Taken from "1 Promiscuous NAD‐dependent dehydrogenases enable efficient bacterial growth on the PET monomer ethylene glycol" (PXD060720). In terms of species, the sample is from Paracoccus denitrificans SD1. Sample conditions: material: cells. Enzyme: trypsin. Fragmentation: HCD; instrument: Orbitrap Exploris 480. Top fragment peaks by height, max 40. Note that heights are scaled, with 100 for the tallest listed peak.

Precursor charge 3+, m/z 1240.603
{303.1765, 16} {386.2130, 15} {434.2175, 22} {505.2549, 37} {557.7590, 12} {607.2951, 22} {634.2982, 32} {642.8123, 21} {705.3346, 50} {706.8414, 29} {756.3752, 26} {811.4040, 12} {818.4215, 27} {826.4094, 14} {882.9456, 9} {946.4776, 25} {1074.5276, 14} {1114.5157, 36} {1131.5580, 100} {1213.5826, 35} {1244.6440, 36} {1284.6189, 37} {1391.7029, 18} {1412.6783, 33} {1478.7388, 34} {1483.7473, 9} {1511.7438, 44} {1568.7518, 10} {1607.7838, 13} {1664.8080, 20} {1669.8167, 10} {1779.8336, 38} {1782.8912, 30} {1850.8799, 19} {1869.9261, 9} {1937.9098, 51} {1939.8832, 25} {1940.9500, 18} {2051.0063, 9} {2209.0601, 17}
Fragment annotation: 303.1765 (y2), 386.2130 (b4), 434.2175 (y3), 505.2549 (y4), 557.7590 (b11^2), 607.2951 (b12^2), 634.2982 (y5), 642.8123 (b13^2), 705.3346 (y6), 706.8414 (b14^2), 756.3752 (b15^2), 811.4040 (b8), 818.4215 (y7), 826.4094 (b17-18^2), 882.9456 (b18-18^2), 946.4776 (y8), 1074.5276 (y9), 1114.5157 (b11), 1131.5580 (y10), 1213.5826 (b12), 1244.6440 (y11), 1284.6189 (b13), 1391.7029 (y12), 1412.6783 (b14), 1478.7388 (y13), 1483.7473 (a15), 1511.7438 (b15), 1568.7518 (b16), 1607.7838 (y14), 1664.8080 (y15), 1669.8167 (b17), 1779.8336 (y16), 1782.8912 (b18), 1850.8799 (y17), 1869.9261 (b19), 1937.9098 (y18), 1940.9500 (b20), 2051.0063 (y19), 2209.0601 (y21)
Candidates, best first: {"SAARPVNDSSEVAQVGTISAN[Deamidated]GESFIGQQIAEAMQR": "98%"}
Chemical formula: C154H251N47O58S | Intensity explained: 98% | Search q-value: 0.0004 | Species: Paracoccus denitrificans | Precursor neutral mass: 3718.787 Da | Residues whose order the peaks leave open: S1-R4, P5-D8, S9-E11, Q35-R36